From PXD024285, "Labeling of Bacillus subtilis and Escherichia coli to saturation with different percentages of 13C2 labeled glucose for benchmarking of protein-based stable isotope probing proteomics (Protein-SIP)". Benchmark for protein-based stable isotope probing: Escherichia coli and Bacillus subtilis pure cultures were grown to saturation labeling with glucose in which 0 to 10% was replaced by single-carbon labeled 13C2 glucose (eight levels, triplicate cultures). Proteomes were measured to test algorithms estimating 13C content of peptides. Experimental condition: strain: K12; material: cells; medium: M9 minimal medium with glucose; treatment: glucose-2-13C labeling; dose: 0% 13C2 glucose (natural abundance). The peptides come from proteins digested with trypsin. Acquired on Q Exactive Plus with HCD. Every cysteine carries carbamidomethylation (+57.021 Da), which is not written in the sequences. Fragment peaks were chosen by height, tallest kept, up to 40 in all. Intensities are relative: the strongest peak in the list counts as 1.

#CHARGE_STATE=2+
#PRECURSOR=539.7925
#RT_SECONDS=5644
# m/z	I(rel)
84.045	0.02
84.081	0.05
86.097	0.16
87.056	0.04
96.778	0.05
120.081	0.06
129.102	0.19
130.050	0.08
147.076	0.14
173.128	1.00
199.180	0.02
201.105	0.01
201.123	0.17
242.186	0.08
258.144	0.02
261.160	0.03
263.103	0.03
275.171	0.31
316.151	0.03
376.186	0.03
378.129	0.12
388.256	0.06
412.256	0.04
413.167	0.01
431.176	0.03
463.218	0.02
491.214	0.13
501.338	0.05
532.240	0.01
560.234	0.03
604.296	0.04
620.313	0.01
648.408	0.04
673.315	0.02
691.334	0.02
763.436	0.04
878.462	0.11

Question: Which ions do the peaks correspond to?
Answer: 147.08: y1; 275.17: y2; 388.26: y3; 501.34: y4; 648.41: y5; 763.44: y6; 878.46: y7; 201.12: b2; 316.15: b3; 431.18: b4; 691.33: b6; 130.05: y1-NH3; 258.14: y2-NH3; 413.17: b4-H2O; 560.23: b5-H2O; 673.32: b6-H2O; 173.13: a2; 242.19: internal IK; 261.16: internal FL; 263.10: internal DF; 376.19: internal DFL; 378.13: internal DDF; 491.21: internal LDDF; 84.05: imm(Q-NH3); 84.08: imm(K-NH3); 86.10: imm(L/I); 120.08: imm(F)

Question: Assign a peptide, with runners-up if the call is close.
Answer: SLDDFLIKQ - firm

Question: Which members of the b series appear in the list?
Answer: b2, b3, b4 and b6.

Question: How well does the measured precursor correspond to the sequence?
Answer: The error is -0.2 ppm relative to the theoretical m/z of 539.7926.

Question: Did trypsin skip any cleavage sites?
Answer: The peptide has 1, after K8.